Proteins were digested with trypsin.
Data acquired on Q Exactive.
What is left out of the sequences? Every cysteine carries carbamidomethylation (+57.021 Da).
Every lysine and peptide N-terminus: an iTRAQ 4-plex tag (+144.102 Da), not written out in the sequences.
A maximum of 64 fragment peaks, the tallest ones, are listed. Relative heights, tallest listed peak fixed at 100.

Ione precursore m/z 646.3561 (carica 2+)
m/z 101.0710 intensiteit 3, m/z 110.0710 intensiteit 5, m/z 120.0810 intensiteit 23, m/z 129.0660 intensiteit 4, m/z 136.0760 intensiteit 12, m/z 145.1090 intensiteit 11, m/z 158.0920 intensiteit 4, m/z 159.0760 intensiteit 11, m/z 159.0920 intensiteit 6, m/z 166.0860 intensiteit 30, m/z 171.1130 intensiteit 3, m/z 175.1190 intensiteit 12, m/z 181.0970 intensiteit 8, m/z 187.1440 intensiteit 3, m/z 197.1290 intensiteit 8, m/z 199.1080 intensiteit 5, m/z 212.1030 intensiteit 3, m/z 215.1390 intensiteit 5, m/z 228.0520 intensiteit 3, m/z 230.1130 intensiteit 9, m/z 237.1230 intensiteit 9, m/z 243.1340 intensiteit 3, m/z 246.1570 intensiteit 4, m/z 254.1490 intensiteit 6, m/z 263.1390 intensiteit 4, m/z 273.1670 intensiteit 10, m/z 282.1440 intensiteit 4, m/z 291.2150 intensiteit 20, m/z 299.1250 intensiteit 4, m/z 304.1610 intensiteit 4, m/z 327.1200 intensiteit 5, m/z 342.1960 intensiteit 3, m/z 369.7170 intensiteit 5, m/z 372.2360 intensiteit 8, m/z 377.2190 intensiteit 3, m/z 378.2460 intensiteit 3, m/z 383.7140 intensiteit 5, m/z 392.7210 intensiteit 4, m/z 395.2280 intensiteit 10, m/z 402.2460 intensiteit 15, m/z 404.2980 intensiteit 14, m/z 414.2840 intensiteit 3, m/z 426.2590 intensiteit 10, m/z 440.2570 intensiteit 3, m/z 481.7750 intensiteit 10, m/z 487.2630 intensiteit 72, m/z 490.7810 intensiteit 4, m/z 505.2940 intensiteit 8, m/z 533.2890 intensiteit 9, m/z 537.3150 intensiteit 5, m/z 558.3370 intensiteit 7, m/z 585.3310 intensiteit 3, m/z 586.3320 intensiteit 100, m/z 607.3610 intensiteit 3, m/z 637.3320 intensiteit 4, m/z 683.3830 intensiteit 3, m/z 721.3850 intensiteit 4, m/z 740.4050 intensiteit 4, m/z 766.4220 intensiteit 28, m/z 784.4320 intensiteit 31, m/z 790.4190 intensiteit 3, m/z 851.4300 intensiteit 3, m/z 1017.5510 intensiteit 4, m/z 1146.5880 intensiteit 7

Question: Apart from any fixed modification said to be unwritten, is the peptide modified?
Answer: The answer is no.

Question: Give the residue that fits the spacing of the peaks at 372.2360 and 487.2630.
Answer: For a gap of 115.0270, the match is aspartate (D), with residue mass 115.0269.

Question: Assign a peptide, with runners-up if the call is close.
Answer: QVDVPTLTGAF - 99%

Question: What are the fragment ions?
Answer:
immonium Q 101.0710
immonium F 120.0810
internal GA 129.0660
tag ion 145.1090
internal TG 159.0760
y1+ 166.0860
internal PT-CO 171.1130
internal PT-H2O 181.0970
internal TL-CO 187.1440
internal VP 197.1290
internal PT 199.1080
internal TGA-H2O 212.1030
internal TL 215.1390
internal TGA 230.1130
y2+ 237.1230
b1+ 273.1670
b2+ 372.2360
b3+ 487.2630
a4+ 558.3370
b4+ 586.3320
b5+ 683.3830
b6-H2O+ 766.4220
b6+ 784.4320

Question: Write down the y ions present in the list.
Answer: y1 and y2.